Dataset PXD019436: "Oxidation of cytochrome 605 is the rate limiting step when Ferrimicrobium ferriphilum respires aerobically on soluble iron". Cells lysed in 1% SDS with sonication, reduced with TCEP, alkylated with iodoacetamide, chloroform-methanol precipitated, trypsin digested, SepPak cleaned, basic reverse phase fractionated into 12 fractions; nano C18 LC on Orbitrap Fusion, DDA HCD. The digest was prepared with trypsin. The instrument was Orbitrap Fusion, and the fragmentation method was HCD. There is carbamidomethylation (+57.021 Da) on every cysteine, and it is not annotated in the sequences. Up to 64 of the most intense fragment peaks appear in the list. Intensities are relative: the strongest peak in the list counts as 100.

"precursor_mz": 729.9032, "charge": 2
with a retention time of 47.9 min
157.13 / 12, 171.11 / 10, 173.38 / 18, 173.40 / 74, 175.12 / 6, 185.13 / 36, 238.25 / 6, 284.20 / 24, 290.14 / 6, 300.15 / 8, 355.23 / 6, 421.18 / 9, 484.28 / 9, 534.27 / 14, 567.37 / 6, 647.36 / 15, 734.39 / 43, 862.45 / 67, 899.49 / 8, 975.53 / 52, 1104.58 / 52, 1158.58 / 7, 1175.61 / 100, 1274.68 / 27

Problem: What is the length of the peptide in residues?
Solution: The peptide is 13 residues long.

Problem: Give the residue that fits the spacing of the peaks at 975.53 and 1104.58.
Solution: It works out to 129.05, which fits glutamate (E) (residue mass 129.04).

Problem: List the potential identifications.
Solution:
1. ALVAELQSLLMDR	almost certain

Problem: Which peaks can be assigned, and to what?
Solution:
- 157.13: a2
- 171.11: internal VA
- 175.12: y1
- 185.13: b2
- 284.20: b3
- 290.14: y2
- 300.15: internal VAE
- 355.23: b4
- 421.18: y3
- 484.28: b5
- 534.27: y4
- 647.36: y5
- 734.39: y6
- 862.45: y7
- 975.53: y8
- 1104.58: y9
- 1158.58: y10-17
- 1175.61: y10
- 1274.68: y11

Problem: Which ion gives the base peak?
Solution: The peak at m/z 1175.61 comes from y10, that is, the last 10 residues (AELQSLLMDR), charge 1+.

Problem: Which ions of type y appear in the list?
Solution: y1, y2, y3, y4, y5, y6, y7, y8, y9, y10 and y11.